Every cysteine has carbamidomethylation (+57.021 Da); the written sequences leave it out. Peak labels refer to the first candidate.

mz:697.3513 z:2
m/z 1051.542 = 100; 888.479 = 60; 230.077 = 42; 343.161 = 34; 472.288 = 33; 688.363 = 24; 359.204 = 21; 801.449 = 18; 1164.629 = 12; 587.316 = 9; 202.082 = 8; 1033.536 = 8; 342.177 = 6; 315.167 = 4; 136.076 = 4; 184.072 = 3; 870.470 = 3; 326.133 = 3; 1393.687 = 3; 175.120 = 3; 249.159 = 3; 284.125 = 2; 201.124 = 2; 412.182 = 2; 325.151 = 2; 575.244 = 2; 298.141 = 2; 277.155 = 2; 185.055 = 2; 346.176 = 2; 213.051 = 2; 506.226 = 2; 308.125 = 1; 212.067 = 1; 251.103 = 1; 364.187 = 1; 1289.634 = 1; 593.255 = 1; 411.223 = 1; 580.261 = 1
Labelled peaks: y1 at 175.120; y3 at 359.204; y4 at 472.288; y5 at 587.316; y6 at 688.363; y7 at 801.449; y8 at 888.479; y9 at 1051.542; y10 at 1164.629; b2 at 230.077; b3 at 343.161; b4 at 506.226; b5 at 593.255; y3-NH3 at 342.177; y8-H2O at 870.470; y9-H2O at 1033.536; b2-H2O at 212.067; b2-NH3 at 213.051; b3-H2O at 325.151; b3-NH3 at 326.133; b5-H2O at 575.244; a2 at 202.082; a3 at 315.167; internal SL at 201.124; internal IY-CO at 249.159; internal YS at 251.103; internal IY at 277.155; internal IYS-H2O at 346.176; internal IYS at 364.187; Y immonium at 136.076
What it could be:
1. NDIYSLTDIPSR 0.99
Mods: none; Formula: C60H96N16O22; Monoisotopic mass: 1392.6885 Da; Error: -0.3 ppm; Share of listed intensity explained: 96%; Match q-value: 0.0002; Protein: FAS-associated factor 1 isoform X1 (LOC113502954, A0A7E5WIJ1); Location: 212-223; Species: Trichoplusia ni

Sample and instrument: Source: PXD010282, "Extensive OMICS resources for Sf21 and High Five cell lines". Species in the dataset: Spodoptera frugiperda and Trichoplusia ni. The sample: strain: High Five; material: cells; extract: tryptic peptides, high pH reversed-phase prefractionated; method: MaxQuant Andromeda peak list, HCD FTMS. Peptides were produced with trypsin as the protease. Multiply charged fragments may be listed at their singly charged m/z, since the data were charge-deconvoluted.